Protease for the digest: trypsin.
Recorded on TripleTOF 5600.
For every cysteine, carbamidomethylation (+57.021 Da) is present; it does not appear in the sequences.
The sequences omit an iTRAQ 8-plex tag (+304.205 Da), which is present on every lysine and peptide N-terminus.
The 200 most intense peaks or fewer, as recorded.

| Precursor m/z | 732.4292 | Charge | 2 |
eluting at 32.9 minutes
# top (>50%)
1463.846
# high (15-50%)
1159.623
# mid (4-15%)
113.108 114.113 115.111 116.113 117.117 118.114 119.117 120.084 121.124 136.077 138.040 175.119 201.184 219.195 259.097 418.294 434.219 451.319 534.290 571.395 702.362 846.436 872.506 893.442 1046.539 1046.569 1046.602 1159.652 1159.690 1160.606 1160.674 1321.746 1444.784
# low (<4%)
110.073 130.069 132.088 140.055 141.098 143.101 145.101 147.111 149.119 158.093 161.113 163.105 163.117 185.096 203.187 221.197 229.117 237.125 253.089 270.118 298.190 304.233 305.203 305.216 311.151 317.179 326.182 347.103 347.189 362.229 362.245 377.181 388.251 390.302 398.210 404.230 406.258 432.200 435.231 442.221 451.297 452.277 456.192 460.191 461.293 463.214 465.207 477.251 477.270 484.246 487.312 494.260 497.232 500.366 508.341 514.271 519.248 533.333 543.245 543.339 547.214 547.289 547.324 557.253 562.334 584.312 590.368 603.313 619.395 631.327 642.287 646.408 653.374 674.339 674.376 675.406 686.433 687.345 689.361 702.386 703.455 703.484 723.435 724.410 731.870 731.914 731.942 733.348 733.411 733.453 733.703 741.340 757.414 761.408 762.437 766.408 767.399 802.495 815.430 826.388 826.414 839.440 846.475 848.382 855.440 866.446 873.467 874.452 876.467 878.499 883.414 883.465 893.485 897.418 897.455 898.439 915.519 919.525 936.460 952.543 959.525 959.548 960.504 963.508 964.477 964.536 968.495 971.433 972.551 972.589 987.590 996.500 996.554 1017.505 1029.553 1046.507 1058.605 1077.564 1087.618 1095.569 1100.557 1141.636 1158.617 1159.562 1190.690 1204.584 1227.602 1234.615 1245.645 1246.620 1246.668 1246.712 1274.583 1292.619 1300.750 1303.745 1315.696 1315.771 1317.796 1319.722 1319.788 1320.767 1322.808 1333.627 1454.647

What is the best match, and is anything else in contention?
ISLCDALIVR
Certainty: 0.99

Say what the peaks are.
113.11 = reporter; 114.11 = reporter; 115.11 = reporter; 116.11 = reporter; 117.12 = reporter; 118.11 = reporter; 119.12 = reporter; 158.09 = y1-17; 175.12 = y1; 305.22 = tag ion; 390.30 = a1; 418.29 = b1; 487.31 = b2-18; 500.37 = y4; 571.40 = y5; 686.43 = y6; 723.44 = p-18(2+); 846.44 = y7; 893.49 = b5; 959.55 = y8; 1029.55 = y9-17; 1046.57 = y9; 1190.69 = b8

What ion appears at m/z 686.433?
Identity of m/z 686.433: y6 - the last 6 residues (DALIVR), charge 1+.